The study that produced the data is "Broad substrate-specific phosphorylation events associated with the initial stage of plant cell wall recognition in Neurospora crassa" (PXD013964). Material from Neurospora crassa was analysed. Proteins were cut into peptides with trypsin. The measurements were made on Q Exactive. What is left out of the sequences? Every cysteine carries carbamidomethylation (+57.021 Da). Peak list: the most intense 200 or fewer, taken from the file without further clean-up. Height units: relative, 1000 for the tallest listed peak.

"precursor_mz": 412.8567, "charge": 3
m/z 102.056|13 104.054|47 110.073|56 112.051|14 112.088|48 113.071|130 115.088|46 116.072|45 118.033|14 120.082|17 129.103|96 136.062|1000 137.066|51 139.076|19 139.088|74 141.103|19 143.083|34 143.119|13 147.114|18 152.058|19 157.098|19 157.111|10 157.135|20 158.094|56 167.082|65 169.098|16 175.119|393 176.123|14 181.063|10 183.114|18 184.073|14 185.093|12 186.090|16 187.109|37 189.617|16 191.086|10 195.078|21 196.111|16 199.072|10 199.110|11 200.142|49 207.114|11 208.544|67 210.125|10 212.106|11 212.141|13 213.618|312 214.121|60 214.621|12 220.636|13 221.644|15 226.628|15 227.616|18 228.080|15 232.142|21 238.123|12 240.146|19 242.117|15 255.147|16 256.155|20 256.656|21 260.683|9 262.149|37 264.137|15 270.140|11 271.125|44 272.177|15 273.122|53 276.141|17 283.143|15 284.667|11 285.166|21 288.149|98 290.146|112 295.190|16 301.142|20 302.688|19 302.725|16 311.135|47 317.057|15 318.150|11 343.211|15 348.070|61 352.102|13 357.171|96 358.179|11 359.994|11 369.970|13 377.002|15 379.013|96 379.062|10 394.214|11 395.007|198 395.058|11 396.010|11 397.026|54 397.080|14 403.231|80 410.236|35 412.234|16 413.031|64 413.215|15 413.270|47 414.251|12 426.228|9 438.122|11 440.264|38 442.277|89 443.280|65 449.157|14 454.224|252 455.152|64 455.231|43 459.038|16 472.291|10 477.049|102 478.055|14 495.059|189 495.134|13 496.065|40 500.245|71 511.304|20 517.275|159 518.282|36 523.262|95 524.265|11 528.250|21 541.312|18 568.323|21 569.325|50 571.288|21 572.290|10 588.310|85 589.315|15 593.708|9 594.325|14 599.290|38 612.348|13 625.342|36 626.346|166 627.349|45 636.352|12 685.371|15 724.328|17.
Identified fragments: 175.12 [y1+], 290.15 [y2+], 403.23 [y3+], 517.28 [y4+], 588.31 [y5+], 685.37 [y6+], 288.15 [b2+], 455.15 [b3+], 228.08 [b3++], 158.09 [y1-NH3+], 273.12 [y2-NH3+], 500.25 [y4-NH3+], 571.29 [y5-NH3+], 426.23 [y8-H3PO4++], 270.14 [b2-H2O+], 271.13 [b2-NH3+], 357.17 [b3-H3PO4+], 438.12 [b3-NH3+], 454.22 [b4-H3PO4+], 227.62 [b4-H3PO4++], 276.14 [b5-H3PO4++], 283.14 [int. PAN], 104.05 [imm M], 112.09 [imm R-NH3], 176.12 [y1+ isotope], 455.23 [b4-H3PO4+ isotope], 518.28 [y4+ isotope], 572.29 [y5-NH3+ isotope], 589.32 [y5+ isotope]
Putative peptide: MRS[+79.9663]PPANIDR (confidence 0.99)
Modifications: phosphorylation on S3
Monoisotopic mass: 1235.5482 Da
Precursor error: +0.1 ppm
Intensity explained: 28%
Protein: Arsenite resistance protein Ars2 (NCU02800, Q7SEL2)
Taxon: Neurospora crassa